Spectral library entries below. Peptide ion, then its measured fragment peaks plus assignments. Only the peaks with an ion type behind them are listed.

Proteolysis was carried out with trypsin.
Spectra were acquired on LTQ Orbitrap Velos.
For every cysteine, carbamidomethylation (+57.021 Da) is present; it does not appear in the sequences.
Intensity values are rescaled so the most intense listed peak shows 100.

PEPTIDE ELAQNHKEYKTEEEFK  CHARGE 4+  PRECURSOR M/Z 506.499
102.055 21 a1
110.071 11 immonium H
120.080 30 immonium F
129.102 86 y1-18
130.086 24 y1-17
147.112 32 y1
200.103 19 internal AQ
215.138 54 a2
225.123 19 b2-18
252.109 10 internal NH
294.180 70 y2
296.159 8 b3-18
445.964 18 y14^4+
446.215 14 y14^4+ M+1
501.997 24 p-18^4+
502.248 15 p-18^4+ M+1
527.916 17 y12^3+
528.257 26 y8-18^2+
537.258 12 y8^2+
552.267 14 y4
594.286 100 y14^3+
665.824 11 y10^2+
734.357 10 y11^2+
782.352 49 y6
791.377 20 y12^2+
791.876 24 b13-18^2+
ID confidence: 99%

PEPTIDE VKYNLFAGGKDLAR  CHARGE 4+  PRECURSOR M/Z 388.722
120.080 100 immonium F
129.066 4 internal AG
136.075 16 immonium Y
175.118 12 y1
186.123 9 internal GK
191.117 10 internal FA-28
219.112 5 internal FA
228.132 2 internal NL
228.170 4 b2
243.145 2 internal GGK
246.155 7 y2
278.112 10 internal YN
293.171 3 y5-17^2+
301.683 8 y5^2+
330.195 17 y6^2+
349.701 2 y7-18^2+
350.194 2 y7-17^2+
358.705 60 y7^2+
385.218 2 y8-18^2+
394.223 68 y8^2+
457.242 3 y4-17
467.758 16 y9^2+
474.266 48 y4
488.248 5 b4-17
505.276 8 b4
519.291 4 internal KYNL
581.323 2 y11^2+
590.365 3 a5
601.332 4 b5-17
602.359 5 y5
618.359 8 b5
659.381 8 y6
699.377 2 y7-17
716.402 28 y7
787.440 11 y8
934.511 3 y9
ID confidence: 99%

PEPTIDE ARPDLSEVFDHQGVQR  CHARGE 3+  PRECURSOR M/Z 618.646
102.054 9 immonium E
110.071 100 immonium H
120.080 36 immonium F
175.117 26 y1
211.118 14 b2-17
253.094 10 internal DH
362.697 16 y6^2+
440.228 11 b4
459.264 34 y4
570.296 8 y5-17
587.324 25 y5
640.339 6 b6
724.386 17 y6
726.856 8 b13^2+
769.380 33 b7
839.401 21 y7
868.439 9 b8
986.481 13 y8
1130.540 23 b10
ID confidence: 99%

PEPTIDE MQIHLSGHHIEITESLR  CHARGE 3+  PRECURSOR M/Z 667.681
104.052 28 immonium M
110.071 100 immonium H
158.091 3 y1-17
175.118 17 y1
215.140 4 internal IT
223.155 19 internal IH-28
243.078 7 b2-17
251.149 25 internal IH
260.105 38 b2
264.107 3 internal SGH-18
282.119 4 internal SGH
373.188 5 b3
375.234 7 y3
395.201 5 internal HLSG
419.180 3 internal SGHH
482.250 5 a4
504.269 13 y4
510.249 7 b4
521.253 3 b9^2+
521.752 4 b9^2+ M+1
543.622 6 y14^3+
549.299 12 y9^2+
605.322 13 y5
623.327 6 b5
642.316 5 b11^2+
689.854 7 y12^2+
710.365 4 b6
718.410 17 y6
746.396 13 y13^2+
749.386 3 b13^2+
814.926 17 y14^2+
829.445 6 y7-18
847.449 49 y7
871.473 4 y15^2+
871.969 5 y15^2+ M+1
876.447 10 a8
904.437 13 b8
960.533 39 y8
1097.593 17 y9
1291.677 4 y11
1378.704 8 y12
ID confidence: 99%

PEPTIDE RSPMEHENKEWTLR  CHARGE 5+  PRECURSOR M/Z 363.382
102.054 5 immonium E
104.053 10 immonium M
110.071 15 immonium H
112.087 7 immonium R-17
159.091 13 immonium W
175.118 20 y1
216.145 25 a2
226.130 9 b2-18
227.114 3 b2-17
233.095 7 internal ME-28
244.140 100 b2
249.097 16 internal EH-18
261.089 4 internal ME
267.108 12 internal EH
271.177 3 y2-17
279.655 5 y4-17^2+
288.202 19 y2
378.139 4 internal EHE-18
389.249 30 y3
396.149 3 internal EHE
404.874 17 y9^3+
447.888 6 y10^3+
473.754 3 y7^2+
491.569 14 y11^3+
527.193 3 internal MEHE
529.275 9 y8-18^2+
538.272 3 y8^2+
575.328 41 y4
606.808 17 y9^2+
662.320 3 y10-18^2+
662.819 5 y10-17^2+
671.326 5 y10^2+
686.357 4 y5-18
704.371 17 y5
832.469 3 y6
946.505 5 y7
1075.557 5 y8
ID confidence: 99%